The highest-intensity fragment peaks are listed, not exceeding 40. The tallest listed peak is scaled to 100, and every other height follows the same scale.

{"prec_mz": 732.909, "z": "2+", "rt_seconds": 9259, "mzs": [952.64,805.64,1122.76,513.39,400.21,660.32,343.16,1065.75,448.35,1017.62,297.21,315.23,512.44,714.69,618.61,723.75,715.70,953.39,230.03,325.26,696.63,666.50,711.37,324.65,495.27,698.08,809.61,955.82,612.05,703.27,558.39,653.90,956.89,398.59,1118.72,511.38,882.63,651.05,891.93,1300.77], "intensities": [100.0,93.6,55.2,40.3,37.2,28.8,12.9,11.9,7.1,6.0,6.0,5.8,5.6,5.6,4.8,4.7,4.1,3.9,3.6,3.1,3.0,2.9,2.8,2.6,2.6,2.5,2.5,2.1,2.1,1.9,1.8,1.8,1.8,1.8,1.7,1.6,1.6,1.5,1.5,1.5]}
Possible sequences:
- (carb)-DAIGLFPFITSLK 0.90
Modified residues: carbamylation on the N-terminus | Formula: C70H109N15O19 | Explained intensity: 86% | From protein: Polyisoprenyl-teichoic acid--peptidoglycan teichoic acid transferase TagT (tagT, Q7WY78) | Position in protein: 270-282 | Neutral mass: 1463.803 Da | Residues the ladder does not order: D1-A2, P7-I9, S11-K13
Marked peaks:
mz,ion
230.03,b2+
315.23,a3+
325.26,b3-H2O+
343.16,b3+
400.21,b4+
448.35,y4+
495.27,b5-H2O+
513.39,b5+
618.61,y11++
660.32,b6+
805.64,y7+
952.64,y8+
1017.62,b9+
1065.75,y9+
1118.72,b10+
1122.76,y10+
1300.77,b12-H2O+

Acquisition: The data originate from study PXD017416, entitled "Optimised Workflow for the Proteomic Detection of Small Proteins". organism=Bacillus subtilis subsp. subtilis str. 168. Sample details: strain: 168 trp+; material: cells; extract: Lys-C digest; method: LTQ Orbitrap Elite, CID. Fragmentation by CID. Fragment masses are of low resolution, good to about 0.5 m/z.